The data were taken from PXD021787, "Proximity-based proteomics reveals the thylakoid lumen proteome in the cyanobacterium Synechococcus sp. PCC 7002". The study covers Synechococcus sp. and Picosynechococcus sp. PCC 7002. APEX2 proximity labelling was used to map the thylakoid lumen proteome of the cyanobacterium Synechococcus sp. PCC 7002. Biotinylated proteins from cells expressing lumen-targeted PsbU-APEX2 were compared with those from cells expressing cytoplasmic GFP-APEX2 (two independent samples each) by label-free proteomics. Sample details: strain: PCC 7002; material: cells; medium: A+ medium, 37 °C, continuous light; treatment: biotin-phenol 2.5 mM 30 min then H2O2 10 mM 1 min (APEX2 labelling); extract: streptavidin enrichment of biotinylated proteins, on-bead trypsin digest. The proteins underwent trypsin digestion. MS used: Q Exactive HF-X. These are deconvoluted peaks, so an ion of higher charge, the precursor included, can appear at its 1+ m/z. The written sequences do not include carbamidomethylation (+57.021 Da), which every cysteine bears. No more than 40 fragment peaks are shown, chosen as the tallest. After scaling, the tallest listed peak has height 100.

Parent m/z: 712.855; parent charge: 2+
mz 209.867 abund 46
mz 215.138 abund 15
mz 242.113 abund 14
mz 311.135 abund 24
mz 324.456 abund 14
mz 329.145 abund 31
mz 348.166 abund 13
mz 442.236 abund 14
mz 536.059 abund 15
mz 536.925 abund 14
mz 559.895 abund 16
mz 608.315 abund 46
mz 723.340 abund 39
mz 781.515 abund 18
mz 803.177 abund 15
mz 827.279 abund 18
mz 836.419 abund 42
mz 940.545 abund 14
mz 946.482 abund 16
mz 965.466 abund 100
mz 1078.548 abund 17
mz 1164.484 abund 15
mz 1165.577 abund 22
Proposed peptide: TGTSIELDGSVW[Trp->Kynurenin]R
Posterior probability: 0.85
Backbone bonds with an ion: 6 of 12
Residues whose order the peaks leave open: T1-T3, G9-R13
Peak labels: y8 965.47, y5 608.32, y7 836.42, y6 723.34, b4-H2O 329.15, y10 1165.58, y9 1078.55, b3-H2O 242.11, y2-NH3 348.17